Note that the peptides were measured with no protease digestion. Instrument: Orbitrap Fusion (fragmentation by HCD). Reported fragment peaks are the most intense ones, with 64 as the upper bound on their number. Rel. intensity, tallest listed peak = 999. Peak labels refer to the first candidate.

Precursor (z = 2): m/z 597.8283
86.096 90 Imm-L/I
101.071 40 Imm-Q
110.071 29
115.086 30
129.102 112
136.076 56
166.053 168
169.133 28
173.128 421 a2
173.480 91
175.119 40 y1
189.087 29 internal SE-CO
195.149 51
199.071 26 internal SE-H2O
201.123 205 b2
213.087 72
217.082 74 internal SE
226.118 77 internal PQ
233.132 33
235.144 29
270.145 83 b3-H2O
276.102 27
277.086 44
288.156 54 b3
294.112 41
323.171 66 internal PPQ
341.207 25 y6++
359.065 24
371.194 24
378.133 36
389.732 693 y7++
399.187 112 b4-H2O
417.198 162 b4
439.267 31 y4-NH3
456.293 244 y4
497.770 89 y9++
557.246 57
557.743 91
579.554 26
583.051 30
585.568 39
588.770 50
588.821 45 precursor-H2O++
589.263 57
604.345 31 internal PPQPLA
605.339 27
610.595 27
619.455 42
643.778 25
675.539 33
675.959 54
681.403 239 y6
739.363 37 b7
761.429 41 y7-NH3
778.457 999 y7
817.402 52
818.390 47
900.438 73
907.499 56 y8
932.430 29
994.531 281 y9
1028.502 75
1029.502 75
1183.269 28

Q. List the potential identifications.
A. SLSEPPQPLAR
Certainty: 99%

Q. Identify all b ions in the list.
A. b2, b3, b4 and b7.

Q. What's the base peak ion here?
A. What appears at m/z 778.457 is y7, namely the last 7 residues (PPQPLAR), charge 1+.

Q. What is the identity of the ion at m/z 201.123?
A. The identity of the m/z 201.123 peak is b2: the first 2 residues (SL), charge 1+.

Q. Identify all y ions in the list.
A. y1, y4, y6, y7, y8 and y9.